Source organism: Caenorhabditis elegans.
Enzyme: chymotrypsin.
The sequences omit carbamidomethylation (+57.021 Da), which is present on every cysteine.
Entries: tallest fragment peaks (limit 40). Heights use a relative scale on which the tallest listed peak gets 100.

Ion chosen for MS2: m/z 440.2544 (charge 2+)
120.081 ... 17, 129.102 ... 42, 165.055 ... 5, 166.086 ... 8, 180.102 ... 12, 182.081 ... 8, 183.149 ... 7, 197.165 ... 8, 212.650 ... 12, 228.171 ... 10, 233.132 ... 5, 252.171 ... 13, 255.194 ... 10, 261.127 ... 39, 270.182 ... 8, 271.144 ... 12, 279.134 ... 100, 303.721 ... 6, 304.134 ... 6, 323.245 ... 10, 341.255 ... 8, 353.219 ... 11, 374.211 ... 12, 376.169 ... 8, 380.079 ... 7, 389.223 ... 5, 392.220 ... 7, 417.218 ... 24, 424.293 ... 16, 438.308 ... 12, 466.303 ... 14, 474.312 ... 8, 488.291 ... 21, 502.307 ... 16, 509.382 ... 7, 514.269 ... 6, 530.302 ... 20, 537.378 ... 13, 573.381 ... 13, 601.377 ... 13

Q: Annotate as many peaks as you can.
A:
* 182.081 = y_1+ +Y
* 279.134 = y_2+ +P
* 392.220 = y_3+ +L
* 228.171 = b_2+ +VK
* 341.255 = b_3+ +I
* 488.291 = b_4+ +M[+15.9949]
* 601.377 = b_5+ +L
* 374.211 = y_3-H2O+
* 323.245 = b_3-H2O+
* 424.293 = b_4-CH4SO+
* 537.378 = b_5-CH4SO+
* 573.381 = a_5+
* 389.223 = internal KIM[+15.9949]
* 502.307 = internal KIM[+15.9949]L

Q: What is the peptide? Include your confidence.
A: VKIM[+15.9949]LPY (almost certain)